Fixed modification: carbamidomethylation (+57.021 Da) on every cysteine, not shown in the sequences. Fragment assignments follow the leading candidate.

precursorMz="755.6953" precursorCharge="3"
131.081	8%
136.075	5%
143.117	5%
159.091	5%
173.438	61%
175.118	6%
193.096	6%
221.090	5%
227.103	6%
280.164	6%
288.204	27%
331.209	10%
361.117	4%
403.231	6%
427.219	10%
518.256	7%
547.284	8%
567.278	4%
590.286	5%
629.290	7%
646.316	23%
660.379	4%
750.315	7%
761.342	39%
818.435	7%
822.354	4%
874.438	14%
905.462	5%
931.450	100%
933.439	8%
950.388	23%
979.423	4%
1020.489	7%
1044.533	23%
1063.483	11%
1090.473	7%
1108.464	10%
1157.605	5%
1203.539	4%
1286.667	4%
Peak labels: y8 = 931.450; y6 = 761.342; y2 = 288.204; y9 = 1044.533; y5 = 646.316; y7 = 874.438; internal PSLE = 427.219; b10 = 1108.464; a2 = 131.081; internal PSLEYC = 750.315; y4 = 518.256; y5-NH3 = 629.290; y1 = 175.118; y3 = 403.231; immonium Y = 136.075; internal PSLEY = 590.286; y10 = 1157.605; internal CAE = 361.117; b9 = 979.423; b11-H2O = 1203.539; y11 = 1286.667; b6-H2O = 567.278
Peptide: SAPSLEYCAELLGLDQDDLR
Estimated confidence: confident, 99%
Other possibilities: -
Modified residues: only the fixed ones
Precursor error: +0.4 ppm
Share of listed intensity explained: 63%
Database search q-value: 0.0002
Source protein: Unconventional myosin-VI (Myo6, Q64331)
Location: 368-387
Precursor neutral mass: 2264.064 Da

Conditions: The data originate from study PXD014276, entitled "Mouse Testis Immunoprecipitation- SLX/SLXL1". Derived from Mus musculus. Conditions of this sample: material: testis lysate; treatment: SLX/SLXL1 antibody immunoprecipitation. The peptides result from digestion with trypsin. The data were collected using HCD fragmentation.